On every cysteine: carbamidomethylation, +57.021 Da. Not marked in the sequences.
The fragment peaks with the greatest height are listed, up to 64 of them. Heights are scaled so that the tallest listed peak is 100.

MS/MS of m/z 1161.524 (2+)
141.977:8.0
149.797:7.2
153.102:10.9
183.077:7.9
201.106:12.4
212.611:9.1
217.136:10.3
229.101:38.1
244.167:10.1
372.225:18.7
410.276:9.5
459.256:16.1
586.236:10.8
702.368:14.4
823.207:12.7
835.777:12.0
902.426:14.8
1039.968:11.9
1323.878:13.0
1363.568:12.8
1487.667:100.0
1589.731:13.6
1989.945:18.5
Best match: MLPMFNTPEETEEAGWSPQK - 0.90
Molecular formula: C102H152N24O34S2
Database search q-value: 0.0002
Source protein: General vesicular transport factor p115 (LOC113503674, A0A7E5WLG2)
Species: Trichoplusia ni
Measured neutral mass: 2321.033 Da
Ions assigned: 372.225: y_3 | 459.256: y_4 | 702.368: y_6 | 902.426: y_8 | 1487.667: y_13 | 217.136: a_2 | 201.106: internal PM-CO | 229.101: internal PM | 586.236: internal PEETE

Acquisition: Organisms in this study: Spodoptera frugiperda and Trichoplusia ni. Sample details: strain: High Five; material: cells; extract: tryptic peptides, high pH reversed-phase prefractionated; method: MaxQuant Andromeda peak list, HCD FTMS. Digestion of the proteins employed trypsin. Multiply charged fragments may be listed at their singly charged m/z, since the data were charge-deconvoluted.